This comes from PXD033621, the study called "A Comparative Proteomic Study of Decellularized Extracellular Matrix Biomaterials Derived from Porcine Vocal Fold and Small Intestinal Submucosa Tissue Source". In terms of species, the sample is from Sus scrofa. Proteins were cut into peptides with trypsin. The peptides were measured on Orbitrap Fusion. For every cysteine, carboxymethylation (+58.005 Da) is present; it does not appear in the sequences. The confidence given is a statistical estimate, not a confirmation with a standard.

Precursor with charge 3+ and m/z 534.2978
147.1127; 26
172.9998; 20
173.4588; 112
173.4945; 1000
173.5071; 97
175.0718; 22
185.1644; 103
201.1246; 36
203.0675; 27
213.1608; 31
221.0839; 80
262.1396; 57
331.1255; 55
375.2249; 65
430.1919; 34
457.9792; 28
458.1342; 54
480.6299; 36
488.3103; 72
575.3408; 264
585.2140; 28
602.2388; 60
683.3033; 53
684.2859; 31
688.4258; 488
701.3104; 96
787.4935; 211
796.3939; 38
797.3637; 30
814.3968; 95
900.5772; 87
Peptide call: SDQVN[Deamidated]GVLVLSLLDK
Probability correct: 95%
Monoisotopic mass: 1599.8720 Da | Precursor error: -0.2 ppm | Backbone bonds with an ion: 12 of 14 | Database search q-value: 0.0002 | Neutral mass: 1599.872 Da | Residues whose order the peaks leave open: S1-D2, N5-G6
Peak identities: y1 147.1127, a2 175.0718, internal VL-CO 185.1644, internal LS 201.1246, b2 203.0675, internal VL 213.1608, y2 262.1396, b3 331.1255, y3 375.2249, b4 430.1919, y4 488.3103, y5 575.3408, b6-NH3 585.2140, b6 602.2388, b7-H2O 683.3033, b7-NH3 684.2859, y6 688.4258, b7 701.3104, y7 787.4935, b8-NH3 797.3637, b8 814.3968, y8 900.5772